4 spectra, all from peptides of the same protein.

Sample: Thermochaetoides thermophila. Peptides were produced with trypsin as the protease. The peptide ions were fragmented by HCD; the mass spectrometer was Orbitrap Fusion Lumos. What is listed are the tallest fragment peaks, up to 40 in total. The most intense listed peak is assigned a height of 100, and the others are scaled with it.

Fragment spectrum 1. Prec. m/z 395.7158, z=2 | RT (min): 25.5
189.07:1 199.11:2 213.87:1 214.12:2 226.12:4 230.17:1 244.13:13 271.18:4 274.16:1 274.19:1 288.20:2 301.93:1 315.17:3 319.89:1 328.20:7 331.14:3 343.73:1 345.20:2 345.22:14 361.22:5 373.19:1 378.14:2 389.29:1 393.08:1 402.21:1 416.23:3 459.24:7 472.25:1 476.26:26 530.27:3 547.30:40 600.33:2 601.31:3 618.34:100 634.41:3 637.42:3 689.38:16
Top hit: TAAAMGIR - 99%
Ions assigned: y2 (288.20), y3 (345.22), y4 (476.26), y5 (547.30), y5++ (274.16), y6 (618.34), y7 (689.38), b3 (244.13), b4 (315.17), y2-NH3 (271.18), y3-NH3 (328.20), y4-NH3 (459.24), y5-NH3 (530.27), y6-NH3 (601.31), b3-H2O (226.12), int(MG) (189.07), int(AAA) (214.12), int(AAMG) (331.14), int(AMGI) (373.19)

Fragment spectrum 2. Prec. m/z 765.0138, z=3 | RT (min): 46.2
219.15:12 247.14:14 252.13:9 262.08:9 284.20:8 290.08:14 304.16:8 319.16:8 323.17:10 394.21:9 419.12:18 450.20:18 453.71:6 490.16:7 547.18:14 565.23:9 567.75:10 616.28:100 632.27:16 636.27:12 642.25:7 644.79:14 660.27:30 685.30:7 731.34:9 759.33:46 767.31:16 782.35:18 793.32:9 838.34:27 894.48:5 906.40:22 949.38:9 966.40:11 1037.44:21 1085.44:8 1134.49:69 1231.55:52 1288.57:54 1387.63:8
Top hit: C[Carbamidomethyl]EEAGIVFVGPPAQAMADMGDK - 99%
Ions assigned: y3 (319.16), y4 (450.20), y5 (565.23), y6 (636.27), y7 (767.31), y8 (838.34), y9 (966.40), y10 (1037.44), y11 (1134.49), y11++ (567.75), y12 (1231.55), y12++ (616.28), y13 (1288.57), y13++ (644.79), y14 (1387.63), b2 (290.08), b3 (419.12), b4 (490.16), b5 (547.18), b6 (660.27), b7 (759.33), b8 (906.40), y9-NH3 (949.38), b6-H2O (642.25), a2 (262.08), a6 (632.27), a7 (731.34), int(VF-CO) (219.15), int(VF) (247.14), int(GPP) (252.13), int(FVG) (304.16), int(GPPA) (323.17), int(PPAQ) (394.21)

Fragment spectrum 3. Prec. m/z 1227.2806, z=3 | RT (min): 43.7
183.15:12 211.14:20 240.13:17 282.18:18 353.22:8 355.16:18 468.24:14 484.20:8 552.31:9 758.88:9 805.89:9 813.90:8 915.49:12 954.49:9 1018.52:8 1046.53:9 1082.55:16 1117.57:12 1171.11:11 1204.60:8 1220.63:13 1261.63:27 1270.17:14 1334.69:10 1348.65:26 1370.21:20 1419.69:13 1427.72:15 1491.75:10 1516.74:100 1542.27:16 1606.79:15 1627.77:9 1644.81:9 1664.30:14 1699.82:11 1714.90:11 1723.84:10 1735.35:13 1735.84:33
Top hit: LPAADETQDAEVVRVEIAQQPASGSAMYTVTIYR - 99%
Ions assigned: y4 (552.31), y7 (915.49), y8 (1046.53), y9 (1117.57), y10 (1204.60), y11 (1261.63), y12 (1348.65), y13 (1419.69), y14 (1516.74), y14++ (758.88), y15 (1644.81), y21++ (1171.11), y22++ (1220.63), y23++ (1270.17), y24++ (1334.69), y25++ (1370.21), y26++ (1427.72), y27++ (1491.75), y28++ (1542.27), y29++ (1606.79), y30++ (1664.30), y31++ (1699.82), y32++ (1735.35), b2 (211.14), b3 (282.18), b4 (353.22), b5 (468.24), b16 (1723.84), b18++ (954.49), b19++ (1018.52), b20++ (1082.55), y15-NH3 (1627.77), y15-H2O++ (813.90), a2 (183.15), int(PAA) (240.13), int(PAAD) (355.16), int(PAADE) (484.20), y32++ isotope (1735.84)

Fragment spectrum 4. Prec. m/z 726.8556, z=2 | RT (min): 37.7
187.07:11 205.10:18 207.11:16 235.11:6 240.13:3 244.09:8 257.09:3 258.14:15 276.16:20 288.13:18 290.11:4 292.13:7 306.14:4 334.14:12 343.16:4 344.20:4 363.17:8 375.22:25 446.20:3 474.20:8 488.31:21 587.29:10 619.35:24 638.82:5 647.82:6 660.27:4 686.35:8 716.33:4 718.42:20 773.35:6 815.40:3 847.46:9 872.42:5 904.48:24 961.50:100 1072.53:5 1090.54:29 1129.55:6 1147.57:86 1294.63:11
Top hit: ASFGEGGEVMLVEK - 99%
Ions assigned: y2 (276.16), y3 (375.22), y4 (488.31), y5 (619.35), y6 (718.42), y7 (847.46), y8 (904.48), y9 (961.50), y10 (1090.54), y11 (1147.57), y12 (1294.63), y12++ (647.82), b3 (306.14), b4 (363.17), y2-H2O (258.14), y10-H2O (1072.53), y11-H2O (1129.55), y12-H2O++ (638.82), b3-H2O (288.13), b5-H2O (474.20), int(GE) (187.07), int(FG) (205.10), int(SF-CO) (207.11), int(SF) (235.11), int(GEG) (244.09), int(SFG) (292.13), int(FGE) (334.14), int(GGEV) (343.16), int(VML) (344.20)

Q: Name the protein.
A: Acetyl-CoA hydrolase (CTHT_0015140, G0S1X1, Chaetomium thermophilum).